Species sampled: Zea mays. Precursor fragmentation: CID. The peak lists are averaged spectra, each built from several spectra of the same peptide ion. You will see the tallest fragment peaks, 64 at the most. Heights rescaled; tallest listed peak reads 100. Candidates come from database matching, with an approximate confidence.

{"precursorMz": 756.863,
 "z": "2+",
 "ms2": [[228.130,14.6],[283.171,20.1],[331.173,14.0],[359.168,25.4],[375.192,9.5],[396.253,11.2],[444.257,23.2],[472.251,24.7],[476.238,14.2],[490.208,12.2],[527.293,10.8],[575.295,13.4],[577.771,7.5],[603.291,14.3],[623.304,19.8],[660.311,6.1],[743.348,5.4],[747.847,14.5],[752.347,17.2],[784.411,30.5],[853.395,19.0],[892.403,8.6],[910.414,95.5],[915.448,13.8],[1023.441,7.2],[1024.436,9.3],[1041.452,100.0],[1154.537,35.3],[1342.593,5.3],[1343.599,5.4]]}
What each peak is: [(375.192, "y3"), (476.238, "y4"), (623.304, "y5"), (752.347, "y6"), (853.395, "y7"), (910.414, "y8"), (1041.452, "y9"), (1154.537, "y10"), (577.771, "y10^2"), (1342.593, "y12"), (228.130, "b3"), (359.168, "b4"), (472.251, "b5"), (603.291, "b6"), (660.311, "b7"), (892.403, "y8-H2O"), (1023.441, "y9-H2O"), (1024.436, "y9-NH3"), (743.348, "b8-H2O"), (331.173, "a4"), (444.257, "a5"), (575.295, "a6"), (747.847, "prec-H2O^2"), (1343.599, "y12 isotope")]
Plausible peptides:
  GLGMIMGTEFTNNK: secure
Mods: none
Elemental formula: C64H105N17O21S2
Calculated monoisotopic mass: 1511.7112 Da
Residues whose order the peaks leave open: G1-L2, N12-K14